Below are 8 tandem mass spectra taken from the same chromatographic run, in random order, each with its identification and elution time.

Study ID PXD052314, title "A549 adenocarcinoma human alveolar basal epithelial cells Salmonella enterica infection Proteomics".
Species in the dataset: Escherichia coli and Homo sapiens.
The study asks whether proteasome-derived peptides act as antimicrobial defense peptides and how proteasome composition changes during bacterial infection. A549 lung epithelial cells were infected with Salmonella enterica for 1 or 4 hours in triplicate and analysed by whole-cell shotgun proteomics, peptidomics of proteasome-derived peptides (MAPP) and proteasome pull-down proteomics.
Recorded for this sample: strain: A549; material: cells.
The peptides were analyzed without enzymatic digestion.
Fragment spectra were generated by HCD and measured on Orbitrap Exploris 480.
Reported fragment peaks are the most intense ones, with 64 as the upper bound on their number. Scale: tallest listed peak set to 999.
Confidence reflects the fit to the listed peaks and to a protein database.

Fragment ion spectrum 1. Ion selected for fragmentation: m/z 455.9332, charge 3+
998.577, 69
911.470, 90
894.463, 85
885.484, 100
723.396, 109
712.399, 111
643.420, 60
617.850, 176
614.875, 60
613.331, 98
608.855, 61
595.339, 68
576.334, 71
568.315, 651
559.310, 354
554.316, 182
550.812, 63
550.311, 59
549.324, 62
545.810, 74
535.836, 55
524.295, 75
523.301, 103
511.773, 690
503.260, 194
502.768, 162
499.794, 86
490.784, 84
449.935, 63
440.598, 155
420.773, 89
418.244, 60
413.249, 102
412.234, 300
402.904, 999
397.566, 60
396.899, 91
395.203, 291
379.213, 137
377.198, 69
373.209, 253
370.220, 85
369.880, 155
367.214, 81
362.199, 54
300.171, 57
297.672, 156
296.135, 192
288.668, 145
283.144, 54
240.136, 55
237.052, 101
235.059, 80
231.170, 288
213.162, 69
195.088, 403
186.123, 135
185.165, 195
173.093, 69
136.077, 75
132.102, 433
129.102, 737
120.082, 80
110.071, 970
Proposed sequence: HGTVKAENGKLVI
Confidence: 99%
Not ruled out: none in contention
Marked peaks:
imm. H	110.071
y1	132.102
internal GK	186.123
b2	195.088
y2-H2O	213.162
y2	231.170
b6-H2O++	288.668
b3	296.135
b6++	297.672
b7++	362.199
b4-H2O	377.198
b4	395.203
y8-H2O++	413.249
precursor-H2O+++	449.935
b10-H2O++	502.768
b10-NH3++	503.260
b10++	511.773
b5	523.301
y10++	535.836
b11-H2O++	559.310
b11++	568.315
y12++	614.875
b12++	617.850
y6	643.420
Elution time: 30.1 minutes

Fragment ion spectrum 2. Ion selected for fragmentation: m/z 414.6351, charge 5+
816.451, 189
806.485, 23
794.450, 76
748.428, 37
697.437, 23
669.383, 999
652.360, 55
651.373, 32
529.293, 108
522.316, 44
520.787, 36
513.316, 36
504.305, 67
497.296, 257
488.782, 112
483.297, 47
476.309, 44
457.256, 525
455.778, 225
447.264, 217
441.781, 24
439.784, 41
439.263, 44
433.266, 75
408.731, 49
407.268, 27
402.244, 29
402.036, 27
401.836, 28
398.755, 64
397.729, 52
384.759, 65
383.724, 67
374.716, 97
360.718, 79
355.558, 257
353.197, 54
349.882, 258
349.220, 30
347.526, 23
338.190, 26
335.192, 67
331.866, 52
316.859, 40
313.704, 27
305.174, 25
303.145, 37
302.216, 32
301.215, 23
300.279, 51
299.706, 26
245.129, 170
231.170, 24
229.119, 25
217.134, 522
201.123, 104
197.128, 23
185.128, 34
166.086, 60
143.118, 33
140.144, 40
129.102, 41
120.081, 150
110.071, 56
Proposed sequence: DLRKLAVNM(+15.99)VPFPRLHF
Confidence: 99%
Not ruled out: none in contention
Marked peaks:
imm. H	110.071
imm. F	120.081
y1	166.086
internal LA	185.128
internal VP	197.128
a2	201.123
internal PF-CO	217.134
b2	229.119
internal PF	245.129
y2	303.145
y7+++	305.174
b5++	313.704
y5++	335.192
y8+++	338.190
b6++	349.220
b9+++	353.197
b7++	398.755
precursor-CH4SO^5	401.836
precursor-CH4SO^5 13C	402.036
y6++	408.731
b8-NH3++	447.264
b8++	455.778
y7++	457.256
internal PRLH	504.305
b4	513.316
b9-NH3++	520.787
b9++	529.293
y5-NH3	652.360
y5	669.383
b6	697.437
internal PFPRLH	748.428
y6	816.451
Elution time: 71.0 minutes

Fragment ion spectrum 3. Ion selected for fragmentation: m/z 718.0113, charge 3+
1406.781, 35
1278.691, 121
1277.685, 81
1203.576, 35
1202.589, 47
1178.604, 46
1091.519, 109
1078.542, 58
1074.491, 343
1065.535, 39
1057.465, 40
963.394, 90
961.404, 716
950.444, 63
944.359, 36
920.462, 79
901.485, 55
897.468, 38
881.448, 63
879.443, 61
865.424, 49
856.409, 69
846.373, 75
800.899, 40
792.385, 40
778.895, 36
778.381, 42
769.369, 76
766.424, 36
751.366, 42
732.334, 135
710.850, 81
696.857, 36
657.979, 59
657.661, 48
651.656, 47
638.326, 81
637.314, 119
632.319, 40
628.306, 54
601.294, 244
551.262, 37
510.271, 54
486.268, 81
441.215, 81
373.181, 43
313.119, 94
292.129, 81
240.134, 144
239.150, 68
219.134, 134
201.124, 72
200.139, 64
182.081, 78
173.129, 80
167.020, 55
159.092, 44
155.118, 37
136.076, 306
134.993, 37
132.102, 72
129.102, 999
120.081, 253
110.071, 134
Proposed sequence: RSEIDMNDIKAFYQKMY
Confidence: 99%
Not ruled out: none in contention
Marked peaks:
imm. F	120.081
imm. Y	136.076
y1	182.081
internal KA	200.139
internal YQ	292.129
y2	313.119
b3	373.181
y3	441.215
b4	486.268
internal KAFY	510.271
y4-H2O	551.262
b5	601.294
b11-H2O++	628.306
b11++	637.314
b12++	710.850
b6	732.334
b13++	792.385
b7	846.373
b14++	856.409
b15++	920.462
y7	950.444
b8	961.404
b9-NH3	1057.465
b9	1074.491
y8	1078.542
b10	1202.589
Elution time: 68.9 minutes

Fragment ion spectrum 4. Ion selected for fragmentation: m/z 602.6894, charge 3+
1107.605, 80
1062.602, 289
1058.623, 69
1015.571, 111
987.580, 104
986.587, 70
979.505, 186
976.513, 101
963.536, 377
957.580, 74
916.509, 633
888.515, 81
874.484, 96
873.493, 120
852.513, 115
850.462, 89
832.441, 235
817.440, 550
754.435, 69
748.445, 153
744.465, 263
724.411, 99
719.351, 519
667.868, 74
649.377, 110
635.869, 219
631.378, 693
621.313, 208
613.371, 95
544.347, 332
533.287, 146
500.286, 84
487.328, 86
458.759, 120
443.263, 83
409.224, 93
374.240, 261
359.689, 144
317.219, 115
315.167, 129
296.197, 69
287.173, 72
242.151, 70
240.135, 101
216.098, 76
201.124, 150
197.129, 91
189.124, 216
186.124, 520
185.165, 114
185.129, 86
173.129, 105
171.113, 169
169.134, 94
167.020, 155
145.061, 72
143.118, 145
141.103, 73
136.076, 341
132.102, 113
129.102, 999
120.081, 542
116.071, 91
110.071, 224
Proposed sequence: MKYILVTGGVISGIGKGI
Confidence: 99%
Not ruled out: none in contention
Marked peaks:
y1	132.102
imm. Y	136.076
y2-H2O	171.113
y2	189.124
internal TGG	216.098
internal VTGG	315.167
y3	317.219
y4	374.240
y5	487.328
y6	544.347
y7-H2O	613.371
y7	631.378
b5	649.377
y8	744.465
b6	748.445
y11	957.580
b9	963.536
y12	1058.623
b10	1062.602
Probably mixed in: SGSELVQKFIGEGARMV, charge 3, m/z 603.32; its peaks: b2 145.061, y5 533.287, y7 719.351, y8 832.441, b9 976.513, y9 979.505, y10 1107.605
Elution time: 73.8 minutes

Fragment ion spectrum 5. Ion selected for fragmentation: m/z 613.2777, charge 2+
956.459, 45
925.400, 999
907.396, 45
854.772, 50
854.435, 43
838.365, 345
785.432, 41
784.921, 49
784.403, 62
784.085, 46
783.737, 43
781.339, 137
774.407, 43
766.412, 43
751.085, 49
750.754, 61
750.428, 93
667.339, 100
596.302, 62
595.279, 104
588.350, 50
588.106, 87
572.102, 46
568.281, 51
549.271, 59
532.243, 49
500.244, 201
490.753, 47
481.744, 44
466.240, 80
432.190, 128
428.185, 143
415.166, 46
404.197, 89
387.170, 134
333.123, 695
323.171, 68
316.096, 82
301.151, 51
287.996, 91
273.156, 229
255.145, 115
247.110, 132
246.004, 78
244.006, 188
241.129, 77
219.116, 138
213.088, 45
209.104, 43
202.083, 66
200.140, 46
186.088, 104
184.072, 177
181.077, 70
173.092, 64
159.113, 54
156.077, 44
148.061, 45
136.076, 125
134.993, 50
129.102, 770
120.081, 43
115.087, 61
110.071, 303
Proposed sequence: GSGVSGGEEGARY
Confidence: 99%
Not ruled out: none in contention
Marked peaks:
imm. Y	136.076
b3-H2O	184.072
b3	202.083
a4	273.156
b4	301.151
y4	466.240
y11-H2O++	532.243
y5	595.279
y7	781.339
y8	838.365
y9-H2O	907.396
y9	925.400
Elution time: 21.7 minutes

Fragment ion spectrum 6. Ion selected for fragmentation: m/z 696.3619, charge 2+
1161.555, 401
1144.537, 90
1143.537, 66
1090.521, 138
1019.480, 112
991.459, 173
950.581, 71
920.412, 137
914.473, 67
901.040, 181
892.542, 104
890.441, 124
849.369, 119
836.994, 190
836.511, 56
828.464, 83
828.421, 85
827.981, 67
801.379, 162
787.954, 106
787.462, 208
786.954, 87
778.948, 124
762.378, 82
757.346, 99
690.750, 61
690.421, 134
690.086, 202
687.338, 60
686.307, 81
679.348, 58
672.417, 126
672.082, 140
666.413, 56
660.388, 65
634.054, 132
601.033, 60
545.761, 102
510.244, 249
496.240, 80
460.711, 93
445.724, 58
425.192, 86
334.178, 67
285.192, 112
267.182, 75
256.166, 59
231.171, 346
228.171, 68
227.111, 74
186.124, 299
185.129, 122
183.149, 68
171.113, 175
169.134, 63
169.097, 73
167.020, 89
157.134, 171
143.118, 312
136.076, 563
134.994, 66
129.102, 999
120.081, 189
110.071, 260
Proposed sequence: GLYGKDQQEAALV
Confidence: 99%
Not ruled out: none in contention
Marked peaks:
imm. Y	136.076
a2	143.118
b2	171.113
y2	231.171
internal AAL	256.166
b3	334.178
b8++	445.724
b9++	510.244
b10++	545.761
b7	762.378
b8	890.441
b9	1019.480
b10	1090.521
b11-H2O	1143.537
b11-NH3	1144.537
b11	1161.555
Elution time: 45.3 minutes

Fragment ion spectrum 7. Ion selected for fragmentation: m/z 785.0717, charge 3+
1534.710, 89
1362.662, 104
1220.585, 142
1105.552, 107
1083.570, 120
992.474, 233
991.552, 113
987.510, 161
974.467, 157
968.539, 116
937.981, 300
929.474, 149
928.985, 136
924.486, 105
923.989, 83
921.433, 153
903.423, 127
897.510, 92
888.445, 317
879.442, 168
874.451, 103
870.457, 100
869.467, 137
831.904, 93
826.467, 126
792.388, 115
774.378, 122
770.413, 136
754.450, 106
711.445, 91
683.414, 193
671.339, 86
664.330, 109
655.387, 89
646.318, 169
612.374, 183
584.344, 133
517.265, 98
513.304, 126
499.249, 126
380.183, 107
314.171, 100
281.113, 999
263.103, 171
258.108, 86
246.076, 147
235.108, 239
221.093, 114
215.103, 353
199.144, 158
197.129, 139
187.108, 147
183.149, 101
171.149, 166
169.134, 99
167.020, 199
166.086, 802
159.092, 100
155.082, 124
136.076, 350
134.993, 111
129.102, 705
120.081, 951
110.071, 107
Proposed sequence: ESKTAFQEALDAAGDKLVVVDF
Confidence: 99%
Not ruled out: none in contention
Marked peaks:
imm. F	120.081
y1	166.086
internal VV-CO	171.149
internal VV	199.144
b4-NH3++	215.103
internal QE	258.108
y2-H2O	263.103
y2	281.113
internal EAL	314.171
y3	380.183
b5-H2O	499.249
b5	517.265
b12++	646.318
b6	664.330
b7-H2O	774.378
b7	792.388
b16++	831.904
b17-H2O++	879.442
b17++	888.445
b8-H2O	903.423
b8	921.433
b18-H2O++	928.985
b18-NH3++	929.474
b18++	937.981
b9-H2O	974.467
b19++	987.510
y9	991.552
b9	992.474
b10	1105.552
b11	1220.585
b13	1362.662
b15	1534.710
Elution time: 88.6 minutes

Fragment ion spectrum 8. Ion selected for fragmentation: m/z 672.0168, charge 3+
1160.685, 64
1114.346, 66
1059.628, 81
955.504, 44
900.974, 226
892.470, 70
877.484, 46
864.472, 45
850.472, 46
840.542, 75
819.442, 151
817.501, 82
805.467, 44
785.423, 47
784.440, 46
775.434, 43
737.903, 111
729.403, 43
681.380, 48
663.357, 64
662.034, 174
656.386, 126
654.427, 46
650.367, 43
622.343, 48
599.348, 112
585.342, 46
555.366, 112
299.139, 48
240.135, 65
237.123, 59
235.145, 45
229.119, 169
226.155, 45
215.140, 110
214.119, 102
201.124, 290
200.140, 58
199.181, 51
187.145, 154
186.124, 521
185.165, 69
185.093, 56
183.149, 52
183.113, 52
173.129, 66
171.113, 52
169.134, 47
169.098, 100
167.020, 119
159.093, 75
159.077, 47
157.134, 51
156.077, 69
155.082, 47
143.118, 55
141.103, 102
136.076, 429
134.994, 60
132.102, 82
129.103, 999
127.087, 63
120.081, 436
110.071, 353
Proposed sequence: NVYYNEATGGKYVPRAVL
Confidence: 99%
Not ruled out: none in contention
Marked peaks:
y1	132.102
imm. Y	136.076
a2	186.124
b2	214.119
y5	555.366
y6	654.427
y14-NH3++	729.403
y14++	737.903
y7	817.501
y15++	819.442
y16-NH3++	892.470
y16++	900.974
y10	1059.628
y11	1160.685
Elution time: 54.3 minutes